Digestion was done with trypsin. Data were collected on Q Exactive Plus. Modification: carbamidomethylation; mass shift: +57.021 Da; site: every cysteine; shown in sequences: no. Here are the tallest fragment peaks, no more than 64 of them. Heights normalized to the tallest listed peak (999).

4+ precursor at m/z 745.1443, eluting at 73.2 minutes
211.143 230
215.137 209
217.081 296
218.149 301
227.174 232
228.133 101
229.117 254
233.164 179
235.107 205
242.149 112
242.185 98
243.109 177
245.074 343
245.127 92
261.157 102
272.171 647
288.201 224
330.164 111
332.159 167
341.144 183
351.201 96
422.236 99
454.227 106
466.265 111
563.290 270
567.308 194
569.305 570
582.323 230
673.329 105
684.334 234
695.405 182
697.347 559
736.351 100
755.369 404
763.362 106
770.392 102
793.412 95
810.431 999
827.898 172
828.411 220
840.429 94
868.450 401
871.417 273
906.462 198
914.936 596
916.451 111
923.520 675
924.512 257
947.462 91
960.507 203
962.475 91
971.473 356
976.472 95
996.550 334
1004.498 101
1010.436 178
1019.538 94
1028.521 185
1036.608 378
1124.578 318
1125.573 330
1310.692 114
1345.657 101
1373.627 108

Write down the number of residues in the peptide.
Its length is 27 residues.

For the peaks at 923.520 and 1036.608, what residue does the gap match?
The interval measures 113.088 and matches leucine or isoleucine (L/I), residue mass 113.084.

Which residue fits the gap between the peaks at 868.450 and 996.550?
A difference of 128.100 is observed; it matches lysine (K), residue mass 128.095.

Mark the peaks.
| m/z | ion |
|---|---|
| 218.149 | y2 +AK |
| 422.236 | y4 +GF |
| 569.305 | y5 +F |
| 684.334 | y6 +D |
| 755.369 | y7 +A |
| 868.450 | y8 +I |
| 996.550 | y9 +K |
| 1310.692 | y12 +SNI |
| 770.392 | y14^2+ +ND |
| 827.898 | y15^2+ +D |
| 871.417 | y16^2+ +S |
| 914.936 | y17^2+ +S |
| 971.473 | y18^2+ +L |
| 229.117 | b2 +DL |
| 697.347 | b6 |
| 810.431 | b7 +L |
| 923.520 | b8 +L |
| 1036.608 | b9 +L |
| 962.475 | y18-18^2+ |
| 793.412 | b7-17 |
| 227.174 | LL internal |
| 228.133 | NL internal |
| 242.185 | LK internal |
| 341.144 | PEN internal |
| 454.227 | PENL internal |
| 567.308 | PENLL internal |

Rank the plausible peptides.
DLKPENLLLLSSDNDSNIKIADFGFAK
Estimated confidence: 99%

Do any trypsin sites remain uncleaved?
Missed cleavages: 1; C-terminal to K19.

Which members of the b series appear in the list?
b2, b6, b7, b8 and b9.

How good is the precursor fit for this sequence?
The calculated value is m/z 745.1434, and the resulting error is +1.2 ppm.